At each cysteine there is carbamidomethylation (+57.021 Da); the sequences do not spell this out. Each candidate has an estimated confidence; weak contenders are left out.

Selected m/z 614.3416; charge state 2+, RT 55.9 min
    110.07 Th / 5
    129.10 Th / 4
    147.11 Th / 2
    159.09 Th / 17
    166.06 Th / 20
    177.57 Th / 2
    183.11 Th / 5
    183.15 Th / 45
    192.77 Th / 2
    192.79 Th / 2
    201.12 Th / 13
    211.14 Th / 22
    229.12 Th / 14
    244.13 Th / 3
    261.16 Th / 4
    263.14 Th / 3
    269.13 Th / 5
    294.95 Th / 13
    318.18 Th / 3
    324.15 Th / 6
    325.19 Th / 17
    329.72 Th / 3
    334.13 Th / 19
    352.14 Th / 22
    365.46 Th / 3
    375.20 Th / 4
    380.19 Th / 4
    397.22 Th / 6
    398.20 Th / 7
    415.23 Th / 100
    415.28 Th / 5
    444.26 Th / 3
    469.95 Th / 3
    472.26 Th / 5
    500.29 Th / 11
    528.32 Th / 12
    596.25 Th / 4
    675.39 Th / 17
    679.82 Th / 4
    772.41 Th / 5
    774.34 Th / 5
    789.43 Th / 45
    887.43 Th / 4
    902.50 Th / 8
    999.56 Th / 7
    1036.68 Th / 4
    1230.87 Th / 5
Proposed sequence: IDPLNFLPGNK
ID confidence: confident, 99%
Also possible: nothing close
Modifications: none; Molecular formula: C57H90N14O16; Calculated monoisotopic mass: 1226.6659 Da; Mass error: +2.2 ppm; Protein: Lebercilin (LCA5, Q86VQ0); Species: Homo sapiens; Neutral mass: 1226.669 Da
Assigned peaks: 129.10 is y1-18, 147.11 is y1, 183.15 is int PL-28, 201.12 is a2, 211.14 is int PL, 229.12 is b2, 244.13 is y2-17, 261.16 is y2, 269.13 is int PGN, 318.18 is y3, 325.19 is int PLN, 375.20 is int LNF, 397.22 is y4-18, 398.20 is y4-17, 415.23 is y4, 472.26 is int PLNF, 500.29 is y9^2, 528.32 is y5, 675.39 is y6, 772.41 is y7-17, 789.43 is y7, 902.50 is y8, 999.56 is y9

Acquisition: Sample source (organism): Homo sapiens. Note that fragmentation was by HCD.